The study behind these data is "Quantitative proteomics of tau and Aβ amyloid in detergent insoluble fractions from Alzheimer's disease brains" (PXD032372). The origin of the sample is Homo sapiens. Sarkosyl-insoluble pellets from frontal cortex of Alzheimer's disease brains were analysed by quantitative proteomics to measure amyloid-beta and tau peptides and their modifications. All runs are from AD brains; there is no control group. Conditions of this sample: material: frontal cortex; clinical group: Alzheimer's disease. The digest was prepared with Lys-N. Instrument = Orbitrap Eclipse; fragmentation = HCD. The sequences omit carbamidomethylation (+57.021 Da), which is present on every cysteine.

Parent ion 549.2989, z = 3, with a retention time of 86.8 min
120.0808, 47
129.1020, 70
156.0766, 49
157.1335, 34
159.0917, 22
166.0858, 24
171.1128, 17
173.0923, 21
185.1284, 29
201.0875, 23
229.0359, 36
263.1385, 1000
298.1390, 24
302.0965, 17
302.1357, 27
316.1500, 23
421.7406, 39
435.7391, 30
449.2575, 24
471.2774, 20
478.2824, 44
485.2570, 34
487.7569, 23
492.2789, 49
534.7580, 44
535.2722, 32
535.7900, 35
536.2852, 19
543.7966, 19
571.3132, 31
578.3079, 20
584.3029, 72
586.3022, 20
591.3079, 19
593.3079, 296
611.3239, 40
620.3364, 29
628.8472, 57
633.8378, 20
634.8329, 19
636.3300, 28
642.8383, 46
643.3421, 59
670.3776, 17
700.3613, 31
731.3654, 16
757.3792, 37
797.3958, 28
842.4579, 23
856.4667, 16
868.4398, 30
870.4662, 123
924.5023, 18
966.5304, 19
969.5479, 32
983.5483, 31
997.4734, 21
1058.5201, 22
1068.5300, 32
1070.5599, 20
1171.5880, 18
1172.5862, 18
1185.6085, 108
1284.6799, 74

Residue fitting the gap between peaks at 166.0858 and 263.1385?
Peak-to-peak difference 97.0527; matches proline (P), residue mass 97.0528.

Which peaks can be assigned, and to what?
166.0858: y1 | 263.1385: y2 | 129.1020: b2^2 | 571.3132: b5 | 700.3613: b6 | 757.3792: b7 | 870.4662: b8 | 435.7391: b8^2 | 983.5483: b9 | 492.2789: b9^2 | 535.7900: b10^2 | 1185.6085: b11 | 593.3079: b11^2 | 1284.6799: b12 | 642.8383: b12^2 | 1172.5862: y11-H2O | 966.5304: b9-NH3 | 584.3029: b11-H2O^2 | 633.8378: b12-H2O^2 | 171.1128: internal GL | 298.1390: internal LSD-H2O | 302.0965: internal DEG | 302.1357: internal SDV | 316.1500: internal LSD | 120.0808: imm(F) | 643.3421: b12^2 iso1

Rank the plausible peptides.
* KKAQDEGLLSDVVPF	99%

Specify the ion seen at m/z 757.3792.
Peak m/z 757.3792 -> b7: the first 7 residues (KKAQDEG), charge 1+.